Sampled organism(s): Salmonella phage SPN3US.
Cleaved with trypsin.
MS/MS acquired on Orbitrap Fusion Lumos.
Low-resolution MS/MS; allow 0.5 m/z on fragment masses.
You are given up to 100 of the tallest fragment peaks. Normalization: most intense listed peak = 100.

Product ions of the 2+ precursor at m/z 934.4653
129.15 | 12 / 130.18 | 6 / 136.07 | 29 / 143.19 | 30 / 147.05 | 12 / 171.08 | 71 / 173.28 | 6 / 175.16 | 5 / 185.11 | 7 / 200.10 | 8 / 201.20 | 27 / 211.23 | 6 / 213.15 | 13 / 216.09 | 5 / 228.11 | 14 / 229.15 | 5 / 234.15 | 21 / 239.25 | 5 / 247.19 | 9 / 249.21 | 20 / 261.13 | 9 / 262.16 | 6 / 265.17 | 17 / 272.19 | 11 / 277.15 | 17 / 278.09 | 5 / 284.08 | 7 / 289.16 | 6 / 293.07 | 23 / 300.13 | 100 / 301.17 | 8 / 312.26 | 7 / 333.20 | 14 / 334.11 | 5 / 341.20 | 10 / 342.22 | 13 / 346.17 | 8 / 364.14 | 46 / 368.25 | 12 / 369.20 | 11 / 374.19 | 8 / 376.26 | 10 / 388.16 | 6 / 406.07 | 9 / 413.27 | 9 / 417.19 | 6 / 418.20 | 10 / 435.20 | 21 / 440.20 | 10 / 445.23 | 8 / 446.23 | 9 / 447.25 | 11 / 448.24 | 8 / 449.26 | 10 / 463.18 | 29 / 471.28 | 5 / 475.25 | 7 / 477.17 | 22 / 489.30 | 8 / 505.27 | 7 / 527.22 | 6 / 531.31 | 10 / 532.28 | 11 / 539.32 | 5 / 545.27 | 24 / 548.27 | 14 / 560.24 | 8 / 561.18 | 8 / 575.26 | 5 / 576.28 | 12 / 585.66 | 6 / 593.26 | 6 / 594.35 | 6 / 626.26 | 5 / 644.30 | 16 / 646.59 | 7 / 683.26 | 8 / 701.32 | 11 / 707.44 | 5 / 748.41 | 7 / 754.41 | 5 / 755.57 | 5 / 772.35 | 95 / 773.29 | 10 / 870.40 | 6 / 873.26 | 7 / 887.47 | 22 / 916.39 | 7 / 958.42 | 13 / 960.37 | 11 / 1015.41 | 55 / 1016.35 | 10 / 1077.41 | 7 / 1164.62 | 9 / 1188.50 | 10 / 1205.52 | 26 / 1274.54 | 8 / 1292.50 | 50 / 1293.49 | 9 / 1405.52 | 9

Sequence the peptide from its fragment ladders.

The precursor ion at m/z 934.4653 carries charge 2+, so its neutral mass is 1866.916 Da.

With water plus a proton (19.018) as the starting point, the y ladder from the C-terminus reads:
y1 147.05: +128.03 = K/Q
y2 234.15: +87.10 = S
y3 333.20: +99.05 = V
y4 448.24: +115.04 = D
y5 545.27: +97.03 = P
y6 701.32: +156.05 = R
y7 772.35: +71.03 = A
y8 887.47: +115.12 = D
y9 958.42: +70.95 = A
y10 1015.41: +56.99 = G
y 1205.52: +190.11 = a gap (residues unknown)
y 1292.50: +86.98 = S
The whole peptide (MH+) lies 575.42 above the last y ion, matching a gap (residues unknown)

Reading from the N-terminal end, the b series starts at a proton (1.007):
b2 171.08: +170.07 = a gap that fits A + V, or G + L/I (order open)
b3 300.13: +129.05 = E
b4 463.18: +163.05 = Y
b5 576.28: +113.10 = L/I

The steps fix <170.07>EYLS<190.11>GADARPDVS(K/Q), where a mass stands for residues that they leave open. Mass does not tell L from I, so L stands for either.

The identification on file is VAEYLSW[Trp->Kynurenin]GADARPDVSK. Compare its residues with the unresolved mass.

- VA: calculated 170.106, observed 170.07
- W[Trp->Kynurenin]: calculated 190.074, observed 190.11
The whole peptide comes to 1866.911 Da, against 1866.916 measured.

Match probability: 0.90
Fragment matches: y1-H2O (129.15); immonium Y (136.07); a2 (143.19); y1 (147.05); b2 (171.08); y2-H2O (216.09); y2 (234.15); a3 (272.19); b3 (300.13); y3 (333.20); a4 (435.20); b4-H2O (445.23); y4 (448.24); b4 (463.18); y5-H2O (527.22); y5 (545.27); a5 (548.27); b5 (576.28); y6 (701.32); y7-H2O (754.41); y7 (772.35); y7 iso1 (773.29); y8-NH3 (870.40); y8 (887.47); y9 (958.42); y10 (1015.41); y10 iso1 (1016.35); y11-NH3 (1188.50); y11 (1205.52); y12-H2O (1274.54); y12 (1292.50); y12 iso1 (1293.49)